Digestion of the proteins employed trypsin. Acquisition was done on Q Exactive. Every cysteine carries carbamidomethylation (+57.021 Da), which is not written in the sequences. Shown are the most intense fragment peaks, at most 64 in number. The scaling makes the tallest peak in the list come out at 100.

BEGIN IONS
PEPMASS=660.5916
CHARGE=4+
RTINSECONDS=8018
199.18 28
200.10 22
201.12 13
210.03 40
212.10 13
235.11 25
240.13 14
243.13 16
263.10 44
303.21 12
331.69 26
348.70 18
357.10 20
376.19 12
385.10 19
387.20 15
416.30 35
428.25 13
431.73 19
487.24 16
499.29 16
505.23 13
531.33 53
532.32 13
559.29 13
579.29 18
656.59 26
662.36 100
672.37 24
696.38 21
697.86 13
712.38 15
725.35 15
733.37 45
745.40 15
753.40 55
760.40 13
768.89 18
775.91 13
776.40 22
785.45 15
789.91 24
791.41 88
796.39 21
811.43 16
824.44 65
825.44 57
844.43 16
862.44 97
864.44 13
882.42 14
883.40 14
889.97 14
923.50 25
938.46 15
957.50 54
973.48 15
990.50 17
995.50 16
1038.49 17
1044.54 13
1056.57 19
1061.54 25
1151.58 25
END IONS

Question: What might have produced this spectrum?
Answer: {"FDLEKYNQLKDAIAQAEMDLKR": 0.99}

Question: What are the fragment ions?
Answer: 200.10 int AQ, 235.11 a2, 243.13 int LE, 263.10 b2, 303.21 y2, 331.69 y5^2+, 376.19 b3, 387.20 y6-H2O^2+, 416.30 y3, 428.25 int LKDA, 431.73 y7^2+, 487.24 y8-NH3^2+, 505.23 b4, 531.33 y4, 662.36 y5, 697.86 b11^2+, 712.38 y18^3+, 733.37 b12^2+, 789.91 b13^2+, 791.41 y6, 796.39 b6, 825.44 b14^2+, 844.43 y7-H2O, 862.44 y7, 973.48 y8-NH3, 990.50 y8, 995.50 y17-NH3^2+, 1038.49 b8, 1061.54 y9, 1151.58 b9
Likely also present: IPNIYAIGDVVAGPMLAHK (3+, m/z 660.37): 672.37 b6, 696.38 y6, 753.40 y7, 785.45 b7, 824.44 y8, 957.50 b9, 1056.57 b10